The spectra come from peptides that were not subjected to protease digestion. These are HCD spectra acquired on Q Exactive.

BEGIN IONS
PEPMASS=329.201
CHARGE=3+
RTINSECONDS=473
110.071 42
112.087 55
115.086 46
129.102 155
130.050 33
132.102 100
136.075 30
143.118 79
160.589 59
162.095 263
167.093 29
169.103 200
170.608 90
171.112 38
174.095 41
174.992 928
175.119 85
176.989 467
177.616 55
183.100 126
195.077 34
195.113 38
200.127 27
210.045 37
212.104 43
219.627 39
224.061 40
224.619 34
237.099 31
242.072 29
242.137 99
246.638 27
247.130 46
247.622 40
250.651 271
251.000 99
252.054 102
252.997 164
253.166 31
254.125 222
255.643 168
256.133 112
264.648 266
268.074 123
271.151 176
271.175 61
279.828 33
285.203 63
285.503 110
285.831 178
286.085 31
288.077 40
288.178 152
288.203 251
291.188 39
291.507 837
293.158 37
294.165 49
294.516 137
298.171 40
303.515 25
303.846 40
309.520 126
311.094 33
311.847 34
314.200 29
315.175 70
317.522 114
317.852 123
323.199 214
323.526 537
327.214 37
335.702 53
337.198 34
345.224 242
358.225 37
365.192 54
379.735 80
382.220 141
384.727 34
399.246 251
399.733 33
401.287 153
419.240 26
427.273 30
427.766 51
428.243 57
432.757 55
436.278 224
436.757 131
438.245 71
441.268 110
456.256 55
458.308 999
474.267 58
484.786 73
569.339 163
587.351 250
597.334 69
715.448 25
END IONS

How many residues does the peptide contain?
8 residues.

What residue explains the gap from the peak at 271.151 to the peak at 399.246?
With a residue mass of 128.095, lysine (K) matches the gap of 128.095.

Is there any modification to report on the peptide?
No, there is none to report.

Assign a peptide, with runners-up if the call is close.
NRKEGLRL
Match probability: 99%

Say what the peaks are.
[(132.102, "y1+"), (288.203, "y2+"), (401.287, "y3+"), (458.308, "y4+"), (587.351, "y5+"), (715.448, "y6+"), (358.225, "y6++"), (436.278, "y7++"), (291.188, "y7+++"), (271.151, "b2+"), (399.246, "b3+"), (200.127, "b3++"), (264.648, "b4++"), (293.158, "b5++"), (271.175, "y2-NH3+"), (569.339, "y5-H2O+"), (427.273, "y7-H2O++"), (427.766, "y7-NH3++"), (254.125, "b2-NH3+"), (382.220, "b3-NH3+"), (255.643, "b4-H2O++"), (256.133, "b4-NH3++"), (419.240, "b7-NH3++"), (323.199, "p-H2O+++"), (323.526, "p-NH3+++"), (327.214, "GLR internal"), (456.256, "EGLR internal"), (112.087, "immonium R-NH3")]